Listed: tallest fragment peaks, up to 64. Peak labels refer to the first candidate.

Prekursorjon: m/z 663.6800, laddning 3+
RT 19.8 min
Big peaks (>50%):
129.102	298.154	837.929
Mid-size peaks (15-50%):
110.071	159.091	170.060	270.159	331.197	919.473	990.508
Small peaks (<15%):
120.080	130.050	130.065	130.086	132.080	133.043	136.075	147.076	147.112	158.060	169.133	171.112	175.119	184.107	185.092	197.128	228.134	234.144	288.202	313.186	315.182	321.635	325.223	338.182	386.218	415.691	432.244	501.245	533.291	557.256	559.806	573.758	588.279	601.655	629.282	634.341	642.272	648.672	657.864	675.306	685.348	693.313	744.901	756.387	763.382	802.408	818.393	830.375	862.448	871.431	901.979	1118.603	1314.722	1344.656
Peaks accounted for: y1 +K (147.112), y2 +S (234.144), y3 +P (331.197), y4 +T (432.244), y5 +T (533.291), y6 +T (634.341), y7 +E (763.382), y8 +V (862.448), y9 +G (919.473), y10 +A (990.508), y11 +K (1118.603), y11^2 (559.806), y13 +PV (1314.722), y13^2 (657.864), y15^2 +SS (744.901), y16^2 +D (802.408), y17^2 +A (837.929), y18^2 +K (901.979), y18^3 (601.655), b2 +WK (315.182), b3 +A (386.218), b4 +D (501.245), b5 +S (588.279), b6 +S (675.306), b8 +PV (871.431), y1-18 (129.102), y1-17 (130.086), y3-18 (313.186), b2-17 (298.154), int(PV-28) (169.133), int(SP) (185.092), int(PV) (197.128), int(AGV) (228.134), int(PVK) (325.223), imm(W) (159.091)
Possible peptides:
1. WKADSSPVKAGVETTTPSK: 99%
PTMs: none
Formula: C87H141N23O30
Precursor mass error: -1.7 ppm
Intensity explained: 73%
Backbone bonds with an ion: 17 of 18

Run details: The sample comes from Homo sapiens. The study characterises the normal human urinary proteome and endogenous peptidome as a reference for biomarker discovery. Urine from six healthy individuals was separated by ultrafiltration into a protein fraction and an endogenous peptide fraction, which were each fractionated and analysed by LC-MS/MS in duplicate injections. Experimental condition: material: urine; clinical group: healthy; extract: protein fraction (ultrafiltration retentate, digested); fraction: fraction 7-9; method: LC-MS/MS, Q Exactive. The fragmentation method was HCD.